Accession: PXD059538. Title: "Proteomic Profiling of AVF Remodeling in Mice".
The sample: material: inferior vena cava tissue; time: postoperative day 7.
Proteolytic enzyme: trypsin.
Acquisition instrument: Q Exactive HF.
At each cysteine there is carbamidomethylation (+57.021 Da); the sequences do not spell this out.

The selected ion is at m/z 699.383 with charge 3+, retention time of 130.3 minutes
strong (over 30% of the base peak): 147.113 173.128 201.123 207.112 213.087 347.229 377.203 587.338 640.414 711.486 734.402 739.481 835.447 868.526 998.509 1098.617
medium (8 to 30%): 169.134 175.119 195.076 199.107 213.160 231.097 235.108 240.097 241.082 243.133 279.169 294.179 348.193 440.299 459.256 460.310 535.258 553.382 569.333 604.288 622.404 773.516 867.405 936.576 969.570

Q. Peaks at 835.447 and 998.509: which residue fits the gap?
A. Gap of 163.062 observed, consistent with residue mass 163.063 for tyrosine (Y).

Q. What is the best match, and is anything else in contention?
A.
- RVLALSVETEYTFPLTEK, confident

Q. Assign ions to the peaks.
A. 147.113: y1, 173.128: internal LS-CO, 201.123: internal LS, 213.087: internal ET-H2O, 213.160: internal VL, 231.097: internal ET, 377.203: y3, 440.299: b4, 459.256: internal TFPL, 553.382: b5, 569.333: y5-H2O, 587.338: y5, 622.404: b6-H2O, 640.414: b6, 711.486: a7, 734.402: y6, 739.481: b7, 835.447: y7, 868.526: b8, 969.570: b9, 998.509: y8, 1098.617: b10

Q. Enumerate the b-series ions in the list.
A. b4, b5, b6, b7, b8, b9 and b10.